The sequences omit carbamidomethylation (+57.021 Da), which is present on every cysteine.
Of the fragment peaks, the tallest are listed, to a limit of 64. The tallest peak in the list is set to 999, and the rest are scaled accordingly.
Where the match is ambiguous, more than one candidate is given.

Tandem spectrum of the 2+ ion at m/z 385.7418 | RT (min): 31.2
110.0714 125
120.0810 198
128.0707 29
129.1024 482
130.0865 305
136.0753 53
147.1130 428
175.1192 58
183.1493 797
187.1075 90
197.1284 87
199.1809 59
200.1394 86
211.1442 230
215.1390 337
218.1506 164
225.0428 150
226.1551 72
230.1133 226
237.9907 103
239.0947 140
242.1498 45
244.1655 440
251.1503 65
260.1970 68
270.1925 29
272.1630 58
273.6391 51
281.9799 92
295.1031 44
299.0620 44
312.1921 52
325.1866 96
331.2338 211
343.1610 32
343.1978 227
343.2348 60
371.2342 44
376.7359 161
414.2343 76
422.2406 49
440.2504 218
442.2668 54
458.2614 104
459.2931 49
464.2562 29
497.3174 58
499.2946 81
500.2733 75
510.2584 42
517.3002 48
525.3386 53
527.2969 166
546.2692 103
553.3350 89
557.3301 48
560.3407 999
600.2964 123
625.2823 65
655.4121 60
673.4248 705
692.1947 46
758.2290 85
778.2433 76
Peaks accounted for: [(147.11, "y1"), (218.15, "y2"), (331.23, "y3"), (459.29, "y4"), (560.34, "y5"), (673.42, "y6"), (211.14, "b2"), (312.19, "b3"), (440.25, "b4"), (553.34, "b5"), (129.10, "y1-H2O"), (130.09, "y1-NH3"), (200.14, "y2-H2O"), (442.27, "y4-NH3"), (272.16, "y5-NH3(2+)"), (655.41, "y6-H2O"), (422.24, "b4-H2O"), (183.15, "a2"), (525.34, "a5"), (376.74, "precursor-H2O(2+)"), (197.13, "int LT-H2O"), (215.14, "int LT"), (230.11, "int TQ"), (242.15, "int QL"), (325.19, "int LTQ-H2O"), (343.20, "int LTQ"), (414.23, "int TQLA")]
Likeliest peptide: PLTQLAK
Estimated probability: 0.99
Alternatives: none in contention
PTMs: none
Elemental formula: C35H63N9O10
Error: -1.0 ppm
From protein: Mediator of RNA polymerase II transcription subunit 12 (MED12, Q93074)
Position in protein: 125-131

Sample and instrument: The sample comes from Homo sapiens. Digestion of the proteins employed trypsin. Method used for fragmentation: HCD.